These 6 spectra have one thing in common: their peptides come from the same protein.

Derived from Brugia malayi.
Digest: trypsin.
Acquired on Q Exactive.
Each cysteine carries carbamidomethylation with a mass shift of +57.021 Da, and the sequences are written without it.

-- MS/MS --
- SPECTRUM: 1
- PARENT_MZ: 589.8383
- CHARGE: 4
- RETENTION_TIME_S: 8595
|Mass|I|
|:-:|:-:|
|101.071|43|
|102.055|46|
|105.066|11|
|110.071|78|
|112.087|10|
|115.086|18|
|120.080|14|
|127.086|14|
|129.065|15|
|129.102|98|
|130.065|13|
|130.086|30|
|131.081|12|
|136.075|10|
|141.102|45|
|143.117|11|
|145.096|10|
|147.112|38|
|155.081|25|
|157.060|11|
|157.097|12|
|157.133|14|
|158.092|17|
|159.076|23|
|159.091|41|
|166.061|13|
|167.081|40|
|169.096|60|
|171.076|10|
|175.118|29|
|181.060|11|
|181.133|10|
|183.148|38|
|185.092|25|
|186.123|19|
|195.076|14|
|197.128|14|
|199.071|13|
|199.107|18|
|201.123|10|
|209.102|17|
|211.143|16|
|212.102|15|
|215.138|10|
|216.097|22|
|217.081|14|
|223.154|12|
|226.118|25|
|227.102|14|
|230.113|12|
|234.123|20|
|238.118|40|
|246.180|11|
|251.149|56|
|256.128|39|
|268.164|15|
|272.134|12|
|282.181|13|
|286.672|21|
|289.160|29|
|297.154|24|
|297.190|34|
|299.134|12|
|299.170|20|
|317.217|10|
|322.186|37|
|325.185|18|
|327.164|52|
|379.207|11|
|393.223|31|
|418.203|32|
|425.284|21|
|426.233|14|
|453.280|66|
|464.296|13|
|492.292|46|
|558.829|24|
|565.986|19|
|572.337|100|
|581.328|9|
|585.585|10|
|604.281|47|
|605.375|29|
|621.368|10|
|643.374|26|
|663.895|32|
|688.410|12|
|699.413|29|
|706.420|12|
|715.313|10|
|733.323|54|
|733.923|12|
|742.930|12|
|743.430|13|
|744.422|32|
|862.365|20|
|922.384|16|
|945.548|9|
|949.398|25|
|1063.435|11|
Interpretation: KGPAVPAKPAQAPLASQTAPSAAVK, near certain
Interpreted peaks:
mz,ion
147.112,y1
246.180,y2
317.217,y3
572.337,y6
286.672,y6++
643.374,y7
744.422,y8
186.123,b2
453.280,b5
621.368,b7
558.829,b12++
663.895,b14++
699.413,b15++
742.930,b16++
129.102,y1-H2O
130.086,y1-NH3
169.096,b2-NH3
733.923,b16-H2O++
425.284,a5
585.585,parent-NH3++++
212.102,SAA-H2O internal
226.118,GPA internal
230.113,SAA internal
238.118,APS-H2O internal
256.128,APS internal
268.164,PAV internal
282.181,APL internal
297.154,PAQ internal
297.190,PAK internal
325.185,GPAV internal
327.164,APSA internal
426.233,PSAAV internal
101.071,imm(Q)
743.430,b16++ isotope
Probably co-isolated: LHAAVLTNSEEWENR, 3+, precursor 590.29. Ions: y1 175.118, b2 251.149, y2 289.160, b3 322.186, b4 393.223, y3 418.203, b5 492.292, y4 604.281, b6 605.375, b7 706.420, y5 733.323, y6 862.365, y7 949.398, y8 1063.435

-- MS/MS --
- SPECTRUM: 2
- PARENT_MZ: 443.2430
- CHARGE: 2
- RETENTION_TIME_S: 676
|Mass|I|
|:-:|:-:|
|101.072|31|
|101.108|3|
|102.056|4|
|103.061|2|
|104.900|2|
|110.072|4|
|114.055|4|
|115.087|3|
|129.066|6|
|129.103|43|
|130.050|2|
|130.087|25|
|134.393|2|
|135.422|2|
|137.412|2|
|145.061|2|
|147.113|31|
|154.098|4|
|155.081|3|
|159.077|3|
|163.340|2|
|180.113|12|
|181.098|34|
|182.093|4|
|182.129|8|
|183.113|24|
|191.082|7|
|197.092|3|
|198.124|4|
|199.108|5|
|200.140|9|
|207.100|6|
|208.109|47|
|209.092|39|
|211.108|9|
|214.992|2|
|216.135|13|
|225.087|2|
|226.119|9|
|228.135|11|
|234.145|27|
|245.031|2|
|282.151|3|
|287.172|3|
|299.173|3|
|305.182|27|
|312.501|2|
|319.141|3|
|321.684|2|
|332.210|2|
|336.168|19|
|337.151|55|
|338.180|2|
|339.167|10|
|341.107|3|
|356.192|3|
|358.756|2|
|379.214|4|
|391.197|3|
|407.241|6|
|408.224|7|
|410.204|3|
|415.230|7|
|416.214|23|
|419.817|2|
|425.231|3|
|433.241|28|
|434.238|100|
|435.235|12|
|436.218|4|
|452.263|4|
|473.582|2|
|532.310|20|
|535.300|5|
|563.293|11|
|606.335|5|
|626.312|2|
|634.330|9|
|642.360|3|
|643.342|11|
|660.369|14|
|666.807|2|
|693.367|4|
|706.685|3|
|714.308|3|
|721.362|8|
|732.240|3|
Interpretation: QPQVQASK, near certain
Interpreted peaks:
mz,ion
147.113,y1
234.145,y2
305.182,y3
433.241,y4
532.310,y5
660.369,y6
379.214,y7++
226.119,b2
129.103,y1-H2O
130.087,y1-NH3
216.135,y2-H2O
287.172,y3-H2O
415.230,y4-H2O
416.214,y4-NH3
642.360,y6-H2O
643.342,y6-NH3
321.684,y6-H2O++
208.109,b2-H2O
209.092,b2-NH3
336.168,b3-H2O
337.151,b3-NH3
435.235,b4-H2O
436.218,b4-NH3
563.293,b5-H2O
634.330,b6-H2O
721.362,b7-H2O
101.072,a1
198.124,a2
434.238,parent-H2O++
159.077,AS internal
200.140,QV-CO internal
228.135,QV internal
299.173,VQA internal
356.192,QVQ internal
101.108,imm(K)

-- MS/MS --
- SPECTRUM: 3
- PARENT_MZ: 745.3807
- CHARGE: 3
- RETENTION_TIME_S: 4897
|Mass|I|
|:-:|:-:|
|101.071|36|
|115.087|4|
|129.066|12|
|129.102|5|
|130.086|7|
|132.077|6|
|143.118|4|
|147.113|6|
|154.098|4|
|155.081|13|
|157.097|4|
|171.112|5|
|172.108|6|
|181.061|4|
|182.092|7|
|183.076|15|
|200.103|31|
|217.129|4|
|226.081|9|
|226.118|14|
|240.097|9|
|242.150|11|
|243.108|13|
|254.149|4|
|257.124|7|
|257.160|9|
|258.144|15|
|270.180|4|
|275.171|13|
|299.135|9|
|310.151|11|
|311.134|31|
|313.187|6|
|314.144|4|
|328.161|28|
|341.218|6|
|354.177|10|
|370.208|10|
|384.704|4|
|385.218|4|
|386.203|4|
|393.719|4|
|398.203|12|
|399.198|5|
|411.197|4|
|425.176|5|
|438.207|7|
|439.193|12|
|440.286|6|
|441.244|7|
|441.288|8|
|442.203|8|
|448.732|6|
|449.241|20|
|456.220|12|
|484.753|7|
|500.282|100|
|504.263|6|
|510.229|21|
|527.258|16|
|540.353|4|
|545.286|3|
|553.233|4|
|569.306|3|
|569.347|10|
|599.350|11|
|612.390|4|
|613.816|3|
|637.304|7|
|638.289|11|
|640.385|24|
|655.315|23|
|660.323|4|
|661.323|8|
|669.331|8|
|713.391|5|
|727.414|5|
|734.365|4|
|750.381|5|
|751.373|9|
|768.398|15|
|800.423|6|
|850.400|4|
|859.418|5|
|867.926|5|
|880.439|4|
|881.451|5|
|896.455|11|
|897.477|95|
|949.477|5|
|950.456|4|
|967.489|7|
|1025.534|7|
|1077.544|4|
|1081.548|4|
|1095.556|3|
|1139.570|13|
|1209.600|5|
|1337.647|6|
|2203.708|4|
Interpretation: QAQQAQIQAQNQPSNVPQQK, near certain
Interpreted peaks:
mz,ion
147.113,y1
275.171,y2
500.282,y4
599.350,y5
713.391,y6
800.423,y7
897.477,y8
449.241,y8++
1025.534,y9
1139.570,y10
200.103,b2
328.161,b3
456.220,b4
527.258,b5
655.315,b6
768.398,b7
896.455,b8
967.489,b9
1095.556,b10
1209.600,b11
1337.647,b12
129.102,y1-H2O
130.086,y1-NH3
257.160,y2-H2O
258.144,y2-NH3
385.218,y3-H2O
386.203,y3-NH3
504.263,y9-H2O++
661.323,y12-NH3++
881.451,y16-NH3++
182.092,b2-H2O
183.076,b2-NH3
310.151,b3-H2O
311.134,b3-NH3
438.207,b4-H2O
439.193,b4-NH3
510.229,b5-NH3
637.304,b6-H2O
638.289,b6-NH3
750.381,b7-H2O
751.373,b7-NH3
949.477,b9-H2O
1077.544,b10-H2O
101.071,a1
172.108,a2
226.118,QP internal
242.150,QI internal
243.108,QN internal
257.124,QQ internal
299.135,PSN internal
313.187,AQI internal
314.144,AQN internal
354.177,PQQ internal
370.208,QIQ internal
398.203,PSNV internal
399.198,AQQA internal
441.244,QAQI internal
442.203,QAQN internal

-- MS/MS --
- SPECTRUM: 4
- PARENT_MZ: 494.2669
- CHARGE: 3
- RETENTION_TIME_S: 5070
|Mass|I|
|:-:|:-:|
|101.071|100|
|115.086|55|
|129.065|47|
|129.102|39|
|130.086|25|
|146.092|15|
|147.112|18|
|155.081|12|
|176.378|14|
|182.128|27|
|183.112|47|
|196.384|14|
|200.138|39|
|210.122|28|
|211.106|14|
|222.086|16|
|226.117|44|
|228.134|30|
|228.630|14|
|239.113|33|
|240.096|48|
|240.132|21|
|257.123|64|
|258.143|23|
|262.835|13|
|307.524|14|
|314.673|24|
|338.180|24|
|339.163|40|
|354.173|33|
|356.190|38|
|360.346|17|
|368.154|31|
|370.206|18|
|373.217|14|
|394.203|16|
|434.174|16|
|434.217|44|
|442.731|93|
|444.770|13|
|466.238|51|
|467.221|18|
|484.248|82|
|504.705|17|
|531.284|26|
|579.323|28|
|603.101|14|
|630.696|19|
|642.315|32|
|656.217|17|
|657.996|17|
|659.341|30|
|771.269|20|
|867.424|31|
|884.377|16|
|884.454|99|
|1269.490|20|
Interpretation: QVQQIPQQQQQK, near certain
Interpreted peaks:
mz,ion
147.112,y1
531.284,y4
659.341,y5
394.203,y6++
884.454,y7
442.731,y7++
228.134,b2
356.190,b3
484.248,b4
129.102,y1-H2O
130.086,y1-NH3
258.143,y2-NH3
642.315,y5-NH3
867.424,y7-NH3
434.217,y7-NH3++
210.122,b2-H2O
211.106,b2-NH3
338.180,b3-H2O
339.163,b3-NH3
466.238,b4-H2O
467.221,b4-NH3
579.323,b5-H2O
101.071,a1
200.138,a2
226.117,PQ internal
257.123,QQ internal
354.173,PQQ internal
370.206,QQI internal

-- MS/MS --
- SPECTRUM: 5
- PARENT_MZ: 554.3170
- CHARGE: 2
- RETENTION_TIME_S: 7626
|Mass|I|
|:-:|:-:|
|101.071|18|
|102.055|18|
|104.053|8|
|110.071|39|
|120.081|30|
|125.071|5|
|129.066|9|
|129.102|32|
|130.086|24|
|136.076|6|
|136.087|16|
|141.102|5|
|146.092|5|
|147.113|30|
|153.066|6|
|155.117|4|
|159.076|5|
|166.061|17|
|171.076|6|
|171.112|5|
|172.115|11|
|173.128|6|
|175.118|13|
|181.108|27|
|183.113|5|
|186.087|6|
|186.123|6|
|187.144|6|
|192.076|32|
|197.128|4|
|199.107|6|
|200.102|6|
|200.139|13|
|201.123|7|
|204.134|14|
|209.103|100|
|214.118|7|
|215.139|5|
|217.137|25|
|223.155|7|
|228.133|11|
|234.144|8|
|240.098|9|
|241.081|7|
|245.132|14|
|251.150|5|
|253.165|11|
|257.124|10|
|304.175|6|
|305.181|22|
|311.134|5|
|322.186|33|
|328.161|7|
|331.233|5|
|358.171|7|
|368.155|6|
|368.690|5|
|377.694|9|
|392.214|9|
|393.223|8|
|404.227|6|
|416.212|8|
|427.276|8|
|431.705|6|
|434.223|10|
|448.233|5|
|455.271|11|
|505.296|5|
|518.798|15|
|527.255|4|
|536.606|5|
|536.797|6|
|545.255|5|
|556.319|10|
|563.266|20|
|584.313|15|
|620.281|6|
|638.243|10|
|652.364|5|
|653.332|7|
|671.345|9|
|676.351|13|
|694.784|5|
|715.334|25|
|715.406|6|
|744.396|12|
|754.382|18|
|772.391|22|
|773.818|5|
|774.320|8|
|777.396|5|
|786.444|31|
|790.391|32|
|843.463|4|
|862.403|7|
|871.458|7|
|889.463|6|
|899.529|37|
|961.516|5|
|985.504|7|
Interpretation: AHLAQQQAIK, near certain
Interpreted peaks:
mz,ion
147.113,y1
331.233,y3
715.406,y6
786.444,y7
899.529,y8
518.798,y9++
209.103,b2
322.186,b3
393.223,b4
777.396,b7
961.516,b9
129.102,y1-H2O
130.086,y1-NH3
304.175,b3-H2O
416.212,b8-NH3++
181.108,a2
328.161,AQQ internal
101.071,imm(Q)
110.071,imm(H)
Probably co-isolated: IRGQESTVNLEETGK, 3+, precursor 554.29. Ions: y2 204.134, y3 305.181, y4 434.223, b4 455.271, y5 563.266, b5 584.313, b6 671.345, y6 676.351, b7 772.391, y7 790.391, b8 871.458, y8 889.463, b9 985.504

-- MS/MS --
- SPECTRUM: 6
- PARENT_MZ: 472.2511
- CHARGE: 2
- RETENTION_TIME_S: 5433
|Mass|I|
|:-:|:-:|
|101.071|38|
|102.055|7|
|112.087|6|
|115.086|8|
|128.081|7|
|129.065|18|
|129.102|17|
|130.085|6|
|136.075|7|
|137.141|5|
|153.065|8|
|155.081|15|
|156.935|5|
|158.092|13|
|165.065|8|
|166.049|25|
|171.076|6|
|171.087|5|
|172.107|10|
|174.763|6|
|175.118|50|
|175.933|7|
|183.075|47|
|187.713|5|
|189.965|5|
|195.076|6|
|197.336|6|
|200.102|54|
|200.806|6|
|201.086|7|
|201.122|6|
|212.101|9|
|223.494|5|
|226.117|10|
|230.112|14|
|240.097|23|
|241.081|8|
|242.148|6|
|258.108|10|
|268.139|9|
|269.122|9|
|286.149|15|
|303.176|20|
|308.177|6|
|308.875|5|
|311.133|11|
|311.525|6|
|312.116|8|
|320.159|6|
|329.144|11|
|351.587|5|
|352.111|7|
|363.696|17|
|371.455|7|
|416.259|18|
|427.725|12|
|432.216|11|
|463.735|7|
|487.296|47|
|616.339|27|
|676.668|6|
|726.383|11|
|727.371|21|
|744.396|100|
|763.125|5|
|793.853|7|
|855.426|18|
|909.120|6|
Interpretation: AQQEALQR, near certain
Interpreted peaks:
mz,ion
175.118,y1
303.176,y2
416.259,y3
487.296,y4
616.339,y5
744.396,y6
200.102,b2
158.092,y1-NH3
286.149,y2-NH3
726.383,y6-H2O
727.371,y6-NH3
363.696,y6-H2O++
855.426,y7-NH3
427.725,y7-H2O++
183.075,b2-NH3
311.133,b3-NH3
172.107,a2
463.735,parent-NH3++
201.086,EA internal
230.112,QE-CO internal
240.097,QE-H2O internal
242.148,LQ internal
258.108,QE internal
329.144,QEA internal
101.071,imm(Q)
102.055,imm(E)
112.087,imm(R-NH3)

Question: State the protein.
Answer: Bm6544 (Bm6544, A0A0I9N4S2).

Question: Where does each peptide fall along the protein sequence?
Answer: AQQEALQR (124-131), AHLAQQQAIK (132-141), QAQQAQIQAQNQPSNVPQQK (253-272), QPQVQASK (287-294), QVQQIPQQQQQK (301-312), KGPAVPAKPAQAPLASQTAPSAAVK (313-337).

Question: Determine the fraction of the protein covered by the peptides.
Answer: Out of 665 residues, 83; that is 12%.